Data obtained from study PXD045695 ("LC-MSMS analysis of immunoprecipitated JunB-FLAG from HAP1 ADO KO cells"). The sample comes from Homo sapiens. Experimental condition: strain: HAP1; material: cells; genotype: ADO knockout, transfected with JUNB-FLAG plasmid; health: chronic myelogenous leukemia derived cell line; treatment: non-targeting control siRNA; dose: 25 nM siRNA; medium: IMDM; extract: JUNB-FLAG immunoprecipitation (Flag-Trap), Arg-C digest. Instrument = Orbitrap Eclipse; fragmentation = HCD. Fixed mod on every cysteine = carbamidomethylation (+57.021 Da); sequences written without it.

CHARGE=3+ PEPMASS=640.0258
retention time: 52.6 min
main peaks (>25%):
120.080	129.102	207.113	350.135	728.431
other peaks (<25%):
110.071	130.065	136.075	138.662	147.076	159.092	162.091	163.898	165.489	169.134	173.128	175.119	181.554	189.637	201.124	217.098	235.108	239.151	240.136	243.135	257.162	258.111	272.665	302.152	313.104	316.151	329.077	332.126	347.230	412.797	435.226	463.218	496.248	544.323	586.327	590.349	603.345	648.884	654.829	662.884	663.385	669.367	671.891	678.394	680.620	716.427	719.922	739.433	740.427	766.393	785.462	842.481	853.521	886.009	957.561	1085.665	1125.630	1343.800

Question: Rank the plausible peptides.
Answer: FSDIIEQKLQLQQKSL, 99%

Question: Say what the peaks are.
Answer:
120.080 imm. F
350.135 b3
728.431 y12 2+
207.113 a2
201.124 y2-H2O
435.226 a4
671.891 y11 2+
347.230 y3
332.126 b3-H2O
886.009 y15 2+
235.108 b2
842.481 y14 2+
663.385 y11-NH3 2+
957.561 y8
603.345 y5
463.218 b4
316.151 int(SDI)
1085.665 y9
662.884 y11-H2O 2+
586.327 y5-NH3
719.922 y12-NH3 2+
716.427 y6
257.162 int(QK)
217.098 b2-H2O
243.135 int(IE)

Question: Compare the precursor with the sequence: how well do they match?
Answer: Compared with the calculated m/z (640.0263), the error amounts to -0.8 ppm.

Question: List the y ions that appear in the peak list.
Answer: y3, y5, y6, y8, y9, y11, y12, y14 and y15.